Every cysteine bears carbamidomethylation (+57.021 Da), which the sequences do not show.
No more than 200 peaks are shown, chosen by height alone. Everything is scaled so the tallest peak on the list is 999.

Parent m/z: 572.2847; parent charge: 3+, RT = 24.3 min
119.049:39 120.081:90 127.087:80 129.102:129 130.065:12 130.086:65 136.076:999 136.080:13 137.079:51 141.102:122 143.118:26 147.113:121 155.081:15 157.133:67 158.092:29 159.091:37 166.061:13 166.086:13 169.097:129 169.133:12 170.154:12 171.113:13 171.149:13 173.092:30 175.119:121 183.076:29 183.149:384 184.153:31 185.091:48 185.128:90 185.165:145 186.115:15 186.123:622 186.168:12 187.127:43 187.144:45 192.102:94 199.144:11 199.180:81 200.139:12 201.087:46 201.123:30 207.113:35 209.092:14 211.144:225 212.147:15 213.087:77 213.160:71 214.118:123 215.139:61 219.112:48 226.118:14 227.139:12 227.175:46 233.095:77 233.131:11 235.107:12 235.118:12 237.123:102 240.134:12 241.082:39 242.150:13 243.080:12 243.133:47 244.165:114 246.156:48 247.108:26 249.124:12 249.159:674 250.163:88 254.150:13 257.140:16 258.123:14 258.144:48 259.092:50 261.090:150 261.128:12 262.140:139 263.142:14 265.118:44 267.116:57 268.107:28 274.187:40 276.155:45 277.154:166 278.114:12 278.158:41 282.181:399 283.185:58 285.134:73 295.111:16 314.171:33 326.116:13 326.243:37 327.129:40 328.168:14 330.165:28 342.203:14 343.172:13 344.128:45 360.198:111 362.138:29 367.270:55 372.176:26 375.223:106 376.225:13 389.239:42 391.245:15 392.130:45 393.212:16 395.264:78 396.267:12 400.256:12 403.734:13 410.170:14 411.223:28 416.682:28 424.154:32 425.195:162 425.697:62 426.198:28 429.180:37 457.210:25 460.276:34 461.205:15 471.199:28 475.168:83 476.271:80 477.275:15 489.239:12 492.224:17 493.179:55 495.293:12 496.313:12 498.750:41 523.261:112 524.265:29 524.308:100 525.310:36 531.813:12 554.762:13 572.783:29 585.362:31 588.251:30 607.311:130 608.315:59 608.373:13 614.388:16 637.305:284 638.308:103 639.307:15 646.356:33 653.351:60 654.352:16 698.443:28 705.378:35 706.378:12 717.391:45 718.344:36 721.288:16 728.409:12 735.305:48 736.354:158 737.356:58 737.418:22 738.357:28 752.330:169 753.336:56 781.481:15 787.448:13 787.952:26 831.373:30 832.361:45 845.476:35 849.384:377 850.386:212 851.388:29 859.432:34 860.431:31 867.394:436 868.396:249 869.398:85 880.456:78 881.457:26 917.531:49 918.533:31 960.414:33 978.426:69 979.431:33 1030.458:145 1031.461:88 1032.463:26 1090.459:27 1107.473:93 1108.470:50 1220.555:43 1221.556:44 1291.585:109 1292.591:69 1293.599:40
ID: NVPIALEEPDNYNAR
Conf.: 99%
Chemical formula: C74H115N21O26
Theoretical neutral mass: 1713.8322 Da
Precursor neutral mass: 1713.832 Da
Order not shown by the fragments: N1-V2, P3-I4
Peak identities: 136.076 -> Y immonium, 137.079 -> Y immonium isotope, 158.092 -> y1-NH3, 175.119 -> y1, 186.123 -> a2, 187.127 -> a2 isotope, 214.118 -> b2, 246.156 -> y2, 282.181 -> int PIA, 283.185 -> int PIA isotope, 314.171 -> int ALE, 327.129 -> int PDN, 343.172 -> y3-NH3, 360.198 -> y3, 372.176 -> int LEE, 395.264 -> int PIAL, 396.267 -> int PIAL isotope, 416.682 -> y7-NH3++, 425.195 -> y7++, 425.697 -> y7++ isotope, 426.198 -> y7++ 2nd isotope, 495.293 -> b5, 523.261 -> y4, 524.265 -> y4 isotope, 524.308 -> int PIALE, 525.310 -> int PIALE isotope, 608.373 -> b6, 637.305 -> y5, 638.308 -> y5 isotope, 639.307 -> y5 2nd isotope, 653.351 -> int PIALEE, 654.352 -> int PIALEE isotope, 735.305 -> y6-NH3, 737.418 -> b7, 752.330 -> y6, 753.336 -> y6 isotope, 831.373 -> y7-H2O, 832.361 -> y7-NH3, 849.384 -> y7, 850.386 -> y7 isotope, 851.388 -> y7 2nd isotope, 960.414 -> y8-H2O, 978.426 -> y8, 979.431 -> y8 isotope, 1107.473 -> y9, 1108.470 -> y9 isotope, 1220.555 -> y10, 1221.556 -> y10 isotope, 1291.585 -> y11, 1292.591 -> y11 isotope, 1293.599 -> y11 2nd isotope
Looks chimeric with: LYMEMTIDK, 2+, precursor 572.28. Ions: 147.113 -> y1, 262.140 -> y2, 277.154 -> b2, 375.223 -> y3, 476.271 -> y4, 607.311 -> y5, 736.354 -> y6, 867.394 -> y7, 1030.458 -> y8

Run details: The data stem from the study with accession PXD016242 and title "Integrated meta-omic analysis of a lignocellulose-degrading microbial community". Recorded for this sample: organism: SEM1b microbial consortium (Ruminiclostridium thermocellum, Coprothermobacter proteolyticus, Methanothermobacter thermautotrophicus and others); material: cells from culture; medium: spruce cellulose medium; time: 13 h. The protease here was trypsin. Instrument = Q Exactive; fragmentation = HCD.